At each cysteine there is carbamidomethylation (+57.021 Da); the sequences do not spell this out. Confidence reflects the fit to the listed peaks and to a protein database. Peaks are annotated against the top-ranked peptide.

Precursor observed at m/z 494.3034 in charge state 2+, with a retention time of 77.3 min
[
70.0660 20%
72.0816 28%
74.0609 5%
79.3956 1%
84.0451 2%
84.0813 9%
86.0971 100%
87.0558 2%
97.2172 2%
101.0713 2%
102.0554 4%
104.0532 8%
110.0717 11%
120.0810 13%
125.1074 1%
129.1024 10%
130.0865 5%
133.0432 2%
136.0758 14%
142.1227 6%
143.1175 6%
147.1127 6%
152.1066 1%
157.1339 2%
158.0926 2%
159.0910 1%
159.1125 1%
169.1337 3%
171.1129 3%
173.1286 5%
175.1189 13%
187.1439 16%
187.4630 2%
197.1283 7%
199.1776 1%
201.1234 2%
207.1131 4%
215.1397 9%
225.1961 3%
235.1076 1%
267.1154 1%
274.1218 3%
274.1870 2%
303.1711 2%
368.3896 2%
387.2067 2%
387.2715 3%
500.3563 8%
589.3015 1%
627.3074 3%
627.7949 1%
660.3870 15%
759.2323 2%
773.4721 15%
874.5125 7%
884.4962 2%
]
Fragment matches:
175.1189	y1 +R
274.1870	y2 +V
387.2715	y3 +L
500.3563	y4 +L
660.3870	y5 +C
773.4721	y6 +L
874.5125	y7 +T
215.1397	b2 +LT
158.0926	y1-NH3
197.1283	b2-H2O
187.1439	a2
274.1218	internal-LC
387.2067	internal-LCL
72.0816	imm V
74.0609	imm T
86.0971	imm L/I
133.0432	imm C(cam)
Candidates:
  LTLCLLVR [99%]
Monoisotopic mass: 986.5947 Da; Bond coverage: 7 of 7; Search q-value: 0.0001; Species: Myxococcus xanthus; Observed mass: 986.592 Da; Stretches of unproven order: none

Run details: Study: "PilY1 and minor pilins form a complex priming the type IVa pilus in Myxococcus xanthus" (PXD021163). Source organism: Myxococcus xanthus DK 1622. Peptides were generated by digestion with trypsin. These spectra were measured on Q Exactive.